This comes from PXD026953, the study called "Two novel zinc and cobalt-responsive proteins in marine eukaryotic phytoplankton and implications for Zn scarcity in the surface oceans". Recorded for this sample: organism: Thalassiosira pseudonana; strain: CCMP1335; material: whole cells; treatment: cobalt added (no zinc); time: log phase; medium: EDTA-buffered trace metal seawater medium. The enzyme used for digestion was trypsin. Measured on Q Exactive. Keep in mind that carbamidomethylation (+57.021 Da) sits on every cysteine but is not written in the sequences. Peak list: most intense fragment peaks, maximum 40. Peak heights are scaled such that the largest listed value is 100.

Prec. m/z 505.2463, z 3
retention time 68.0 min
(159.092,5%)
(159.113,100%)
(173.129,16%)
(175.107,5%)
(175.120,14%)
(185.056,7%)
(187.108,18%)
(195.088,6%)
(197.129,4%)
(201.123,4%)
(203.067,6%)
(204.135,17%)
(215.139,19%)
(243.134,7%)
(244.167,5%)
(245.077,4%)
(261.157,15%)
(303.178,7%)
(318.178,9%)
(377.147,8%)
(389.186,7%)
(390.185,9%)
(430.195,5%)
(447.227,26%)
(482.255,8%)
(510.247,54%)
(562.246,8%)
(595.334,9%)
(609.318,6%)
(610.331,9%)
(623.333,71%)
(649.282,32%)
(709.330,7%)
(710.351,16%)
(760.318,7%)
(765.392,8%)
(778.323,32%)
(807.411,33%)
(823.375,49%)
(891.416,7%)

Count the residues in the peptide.
14 amino acid residues.

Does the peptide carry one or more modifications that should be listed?
Modifications to report: none.

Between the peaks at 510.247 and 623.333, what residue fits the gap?
Difference 113.086, in line with leucine or isoleucine (L/I) (residue mass 113.084).

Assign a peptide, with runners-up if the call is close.
  HGPFALIESDENGK: 0.99

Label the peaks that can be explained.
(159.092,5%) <n/a>
(159.113,100%) <n/a>
(173.129,16%) <n/a>
(175.107,5%) <n/a>
(175.120,14%) <n/a>
(185.056,7%) <int(SD-H2O)>
(187.108,18%) <y2-NH3>
(195.088,6%) <b2>
(197.129,4%) <n/a>
(201.123,4%) <n/a>
(203.067,6%) <int(SD)>
(204.135,17%) <y2>
(215.139,19%) <int(IE-CO)>
(243.134,7%) <int(IE)>
(244.167,5%) <n/a>
(245.077,4%) <int(DE)>
(261.157,15%) <n/a>
(303.178,7%) <n/a>
(318.178,9%) <y3>
(377.147,8%) <n/a>
(389.186,7%) <n/a>
(390.185,9%) <n/a>
(430.195,5%) <y4-NH3>
(447.227,26%) <n/a>
(482.255,8%) <a5>
(510.247,54%) <b5>
(562.246,8%) <y5>
(595.334,9%) <a6>
(609.318,6%) <n/a>
(610.331,9%) <n/a>
(623.333,71%) <b6>
(649.282,32%) <y6>
(709.330,7%) <n/a>
(710.351,16%) <n/a>
(760.318,7%) <y7-H2O>
(765.392,8%) <n/a>
(778.323,32%) <y7>
(807.411,33%) <n/a>
(823.375,49%) <n/a>
(891.416,7%) <y8>

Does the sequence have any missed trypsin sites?
The peptide contains none.

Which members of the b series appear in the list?
b2, b5 and b6.

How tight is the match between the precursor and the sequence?
Against the calculated m/z of 505.2476, the error is -2.5 ppm.